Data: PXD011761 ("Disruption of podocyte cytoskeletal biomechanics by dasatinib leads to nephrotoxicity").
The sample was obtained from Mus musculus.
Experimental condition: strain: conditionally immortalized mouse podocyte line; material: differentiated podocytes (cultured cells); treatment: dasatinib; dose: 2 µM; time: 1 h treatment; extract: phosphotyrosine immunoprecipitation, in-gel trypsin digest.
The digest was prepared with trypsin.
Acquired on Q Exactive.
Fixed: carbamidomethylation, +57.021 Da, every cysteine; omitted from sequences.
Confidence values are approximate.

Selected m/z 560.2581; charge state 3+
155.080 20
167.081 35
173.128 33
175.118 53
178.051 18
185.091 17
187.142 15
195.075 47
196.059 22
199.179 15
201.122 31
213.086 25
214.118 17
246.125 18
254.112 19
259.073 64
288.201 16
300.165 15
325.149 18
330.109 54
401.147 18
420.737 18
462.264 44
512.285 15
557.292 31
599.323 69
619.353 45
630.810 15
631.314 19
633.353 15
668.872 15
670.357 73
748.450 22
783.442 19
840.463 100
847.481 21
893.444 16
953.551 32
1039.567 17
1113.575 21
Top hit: EM(ox)AAM(ox)CLGLAHSLSR
Probability: 90%
Mods: oxidation on M2 and oxidation on M5
Formula: C67H115N21O23S3
Precursor mass error: -6.7 ppm
Explained intensity: 62%
Bonds covered: 9 of 14
From protein: Nucleolar protein 58 (Nop58, Q6DFW4)
Location: 134-148
Neutral mass: 1677.752 Da
Stretches of unproven order: E1-A4, S12-S14
Marked peaks:
y1+ +R: 175.12
y4+ +SLS: 462.26
y5+ +H: 599.32
y5++: 300.17
y6+ +A: 670.36
y7+ +L: 783.44
y8+ +G: 840.46
y8++: 420.74
y9+ +L: 953.55
y10+ +C: 1113.58
y10++: 557.29
y11++ +M(ox): 630.81
b2-CH4SO+: 213.09
b2-H2O+: 259.07
b3-H2O+: 330.11
b4-H2O+: 401.15
internal SL-CO: 173.13
internal SL: 201.12
y11++ iso1: 631.31